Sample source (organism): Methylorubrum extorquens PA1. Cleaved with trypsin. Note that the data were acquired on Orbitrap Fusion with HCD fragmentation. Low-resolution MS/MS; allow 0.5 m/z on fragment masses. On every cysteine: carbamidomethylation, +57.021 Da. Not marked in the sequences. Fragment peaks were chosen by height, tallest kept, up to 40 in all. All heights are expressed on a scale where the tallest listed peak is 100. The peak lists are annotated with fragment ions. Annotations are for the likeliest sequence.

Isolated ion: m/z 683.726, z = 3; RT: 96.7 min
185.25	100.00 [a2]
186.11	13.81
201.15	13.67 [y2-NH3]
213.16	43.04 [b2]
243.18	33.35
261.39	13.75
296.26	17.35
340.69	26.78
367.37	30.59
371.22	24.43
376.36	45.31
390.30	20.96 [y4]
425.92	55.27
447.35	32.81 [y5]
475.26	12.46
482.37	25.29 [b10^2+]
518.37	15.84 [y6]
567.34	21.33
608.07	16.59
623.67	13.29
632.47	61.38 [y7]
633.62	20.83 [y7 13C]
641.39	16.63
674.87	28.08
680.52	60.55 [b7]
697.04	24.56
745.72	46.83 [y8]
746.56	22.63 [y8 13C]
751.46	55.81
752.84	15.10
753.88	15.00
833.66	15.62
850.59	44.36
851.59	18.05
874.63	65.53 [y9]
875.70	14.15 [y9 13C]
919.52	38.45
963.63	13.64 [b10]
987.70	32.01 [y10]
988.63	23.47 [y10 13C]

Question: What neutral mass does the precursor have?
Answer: Using (m/z − 1.00728) × 3, the mass is 2048.156 Da.

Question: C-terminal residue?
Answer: Lysine, K.

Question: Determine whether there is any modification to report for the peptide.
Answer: No modification to report.

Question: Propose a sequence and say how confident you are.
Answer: VIPSGEPVLAVLELNAGTAAK
Est. probability: 99%

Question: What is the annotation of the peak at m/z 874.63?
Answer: m/z 874.63 is labelled y9, which refers to the last 9 residues (ELNAGTAAK), charge 1+.